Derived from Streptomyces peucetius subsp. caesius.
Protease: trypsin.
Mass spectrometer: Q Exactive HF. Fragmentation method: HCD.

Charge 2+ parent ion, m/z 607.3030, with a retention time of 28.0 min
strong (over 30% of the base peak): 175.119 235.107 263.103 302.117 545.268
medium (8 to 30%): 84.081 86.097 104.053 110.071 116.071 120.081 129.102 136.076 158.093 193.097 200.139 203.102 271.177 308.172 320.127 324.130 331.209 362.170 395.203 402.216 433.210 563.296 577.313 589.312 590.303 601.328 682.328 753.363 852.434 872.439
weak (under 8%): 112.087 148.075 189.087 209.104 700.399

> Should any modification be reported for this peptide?
The answer is no.

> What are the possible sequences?
DFVVAHPSADR
Assignment confidence: 0.99
Could also be: -

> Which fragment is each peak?
imm(H) at 110.071, imm(R-NH3) at 112.087, imm(F) at 120.081, y1-NH3 at 158.093, y1 at 175.119, internal AH at 209.104, a2 at 235.107, b2 at 263.103, internal VAH at 308.172, b3 at 362.170, y5 at 545.268, y6 at 682.328, y7 at 753.363, y8 at 852.434

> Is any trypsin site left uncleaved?
Missed cleavages: none.

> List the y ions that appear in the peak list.
y1, y5, y6, y7 and y8.